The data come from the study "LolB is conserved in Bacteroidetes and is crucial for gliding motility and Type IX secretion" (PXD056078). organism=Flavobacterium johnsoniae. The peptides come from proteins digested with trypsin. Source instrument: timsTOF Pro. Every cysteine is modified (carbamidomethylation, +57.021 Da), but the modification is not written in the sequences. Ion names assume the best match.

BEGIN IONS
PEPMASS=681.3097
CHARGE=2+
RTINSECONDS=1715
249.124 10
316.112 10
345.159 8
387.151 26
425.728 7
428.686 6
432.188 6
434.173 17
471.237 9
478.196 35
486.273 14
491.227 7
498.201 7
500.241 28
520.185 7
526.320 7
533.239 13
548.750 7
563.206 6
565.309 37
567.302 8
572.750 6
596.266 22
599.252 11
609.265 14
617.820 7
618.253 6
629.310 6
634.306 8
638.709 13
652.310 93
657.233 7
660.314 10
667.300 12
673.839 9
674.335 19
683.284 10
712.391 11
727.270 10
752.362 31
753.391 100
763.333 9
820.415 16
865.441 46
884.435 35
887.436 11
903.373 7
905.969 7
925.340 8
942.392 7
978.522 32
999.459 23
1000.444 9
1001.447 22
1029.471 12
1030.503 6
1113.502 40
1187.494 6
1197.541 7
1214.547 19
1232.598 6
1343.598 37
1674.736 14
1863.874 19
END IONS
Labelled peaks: 565.31 y(4); 753.39 y(6); 884.44 y(7); 999.46 y(8); 500.24 y(8) 2+; 1113.50 y(9); 1214.55 y(10); 249.12 b(2); 478.20 b(4); 1187.49 b(10); 491.23 y(8)-H2O 2+; 548.75 y(9)-NH3 2+; 1197.54 y(10)-NH3; 345.16 b(3)-H2O
Peptide: FTNDMTSYNIR
Posterior probability: 99%
Precursor error: -2.4 ppm; Source protein: TonB-linked outer membrane protein, SusC/RagA family (SAMN05444388_11091, A0A1M5SQC9); Protein positions: 701-711; Neutral mass: 1360.605 Da; Order not shown by the fragments: T6-S7, Y8-I10